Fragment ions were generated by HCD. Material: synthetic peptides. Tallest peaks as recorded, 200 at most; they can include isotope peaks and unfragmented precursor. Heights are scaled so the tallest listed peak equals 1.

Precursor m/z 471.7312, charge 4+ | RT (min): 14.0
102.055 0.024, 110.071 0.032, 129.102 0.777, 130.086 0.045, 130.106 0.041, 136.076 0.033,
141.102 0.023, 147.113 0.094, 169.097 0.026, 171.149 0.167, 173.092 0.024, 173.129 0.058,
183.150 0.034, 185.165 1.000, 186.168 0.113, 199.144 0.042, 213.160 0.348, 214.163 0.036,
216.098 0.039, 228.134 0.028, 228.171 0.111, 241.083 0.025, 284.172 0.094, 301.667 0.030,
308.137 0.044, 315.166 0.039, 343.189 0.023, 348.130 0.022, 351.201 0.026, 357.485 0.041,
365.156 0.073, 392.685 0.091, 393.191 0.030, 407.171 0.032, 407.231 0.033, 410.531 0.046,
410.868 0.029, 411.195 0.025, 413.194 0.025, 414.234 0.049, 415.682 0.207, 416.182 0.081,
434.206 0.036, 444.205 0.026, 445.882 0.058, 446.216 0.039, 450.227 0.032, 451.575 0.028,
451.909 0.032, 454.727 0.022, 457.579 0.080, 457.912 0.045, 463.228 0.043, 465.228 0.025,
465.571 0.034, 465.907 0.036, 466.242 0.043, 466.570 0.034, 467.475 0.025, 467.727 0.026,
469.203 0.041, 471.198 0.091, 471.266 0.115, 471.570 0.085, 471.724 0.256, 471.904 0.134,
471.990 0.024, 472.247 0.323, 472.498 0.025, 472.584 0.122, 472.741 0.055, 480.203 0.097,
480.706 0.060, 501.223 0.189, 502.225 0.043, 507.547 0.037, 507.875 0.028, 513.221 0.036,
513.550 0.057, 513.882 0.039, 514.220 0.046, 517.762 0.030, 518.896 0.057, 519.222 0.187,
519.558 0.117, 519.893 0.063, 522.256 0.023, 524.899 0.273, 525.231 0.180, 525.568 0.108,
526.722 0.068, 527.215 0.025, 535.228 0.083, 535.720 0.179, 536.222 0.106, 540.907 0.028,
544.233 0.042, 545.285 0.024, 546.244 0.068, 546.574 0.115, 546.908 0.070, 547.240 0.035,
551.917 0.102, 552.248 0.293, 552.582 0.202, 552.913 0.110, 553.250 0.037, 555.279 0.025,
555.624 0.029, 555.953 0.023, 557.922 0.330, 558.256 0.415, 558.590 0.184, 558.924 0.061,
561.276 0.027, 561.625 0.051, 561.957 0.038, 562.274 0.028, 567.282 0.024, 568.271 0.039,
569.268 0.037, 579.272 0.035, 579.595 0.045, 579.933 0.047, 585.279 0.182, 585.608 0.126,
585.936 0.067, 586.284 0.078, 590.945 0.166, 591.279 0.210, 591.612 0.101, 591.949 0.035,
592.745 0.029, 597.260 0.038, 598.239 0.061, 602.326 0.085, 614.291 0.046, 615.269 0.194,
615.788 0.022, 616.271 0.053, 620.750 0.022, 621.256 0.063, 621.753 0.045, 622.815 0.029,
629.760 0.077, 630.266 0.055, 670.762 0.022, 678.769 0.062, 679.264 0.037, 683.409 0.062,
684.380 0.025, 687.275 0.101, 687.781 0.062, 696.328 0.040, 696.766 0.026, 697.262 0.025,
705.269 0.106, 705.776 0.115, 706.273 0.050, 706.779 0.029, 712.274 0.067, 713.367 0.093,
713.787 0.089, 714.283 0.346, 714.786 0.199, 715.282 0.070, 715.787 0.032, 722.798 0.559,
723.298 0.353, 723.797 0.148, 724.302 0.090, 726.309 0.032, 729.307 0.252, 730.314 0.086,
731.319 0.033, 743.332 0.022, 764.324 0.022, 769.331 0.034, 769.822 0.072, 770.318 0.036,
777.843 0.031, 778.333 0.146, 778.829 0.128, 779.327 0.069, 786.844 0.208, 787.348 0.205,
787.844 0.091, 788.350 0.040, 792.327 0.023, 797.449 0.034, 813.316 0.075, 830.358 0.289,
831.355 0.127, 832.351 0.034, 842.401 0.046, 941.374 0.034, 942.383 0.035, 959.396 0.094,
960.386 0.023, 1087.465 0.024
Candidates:
1. LVVKADGNQETNNGC(cam)HK - 99%
Modifications: carbamidomethylation on C15
Elemental formula: C76H126N26O28S
Share of listed intensity explained: 62%
Backbone bonds with an ion: 16 of 16
Order not fixed by the main ion series: none
Ion assignments: a2 185.165 | y1-H2O 129.102 | y13++ 722.798 | y15+++ 13C 558.256 | y13++ 13C 723.298 | b2 213.160 | y13-NH3++ 714.283 | y15+++ 557.922 | y7 830.358 | y14+++ 524.899 | y6 729.307 | y16+++ 13C 591.279 | y14++ 786.844 | y7++ 415.682 | y14++ 13C 787.348 | y13-NH3++ 13C 714.786 | y5 615.269 | y4 501.223 | y15+++ 13C2 558.590 | y14+++ 13C 525.231 | y9-NH3++ 535.720 | int(VV-CO) 171.149 | y16+++ 590.945 | y13++ 13C2 723.797 | y14-NH3++ 778.333 | y14-NH3++ 13C 778.829 | y7 13C 831.355 | a2 13C 186.168 | int(VK) 228.171 | y14+++ 13C2 525.568 | y9-NH3++ 13C 536.222 | y16+++ 13C2 591.612 | y12++ 687.275 | y8++ 480.203 | y2 284.172 | y1 147.113 | y8 959.396 | y14++ 13C2 787.844 | y13++ 13C3 724.302 | y13-H2O++ 713.787 | y6 13C 730.314 | y9-H2O++ 535.228 | y7++ 13C 416.182 | y11++ 629.760 | y6++ 365.156 | y13-NH3++ 13C2 715.282 | y14-NH3++ 13C2 779.327 | y11-NH3++ 621.256 | y12-NH3++ 678.769 | y12++ 13C 687.781 | b7 683.409 | y15+++ 13C3 558.924 | y5-NH3 598.239 | y8++ 13C 480.706 | y11++ 13C 630.266 | y5 13C 616.271 | int(VKAD) 414.234 | y1-NH3 130.086 | y11-NH3++ 13C 621.753 | y5++ 308.137 | y4 13C 502.225 | y9++ 544.233 | int(VV) 199.144 | y1-H2O 13C 130.106 | y14++ 13C3 788.350 | int(TN) 216.098 | int(KAD) 315.166 | b2 13C 214.163 | y16+++ 13C3 591.949 | b8 797.449 | y7 13C2 832.351 | y6 13C2 731.319 | imm H 110.071 | y7-NH3++ 407.171 | y13-NH3++ 13C3 715.787 | y14-H2O++ 777.843 | y10-NH3++ 592.745 | p-NH3++++ 13C 467.727 | y3 444.205 | p-NH3++++ 467.475 | imm E 102.055 | y9 1087.465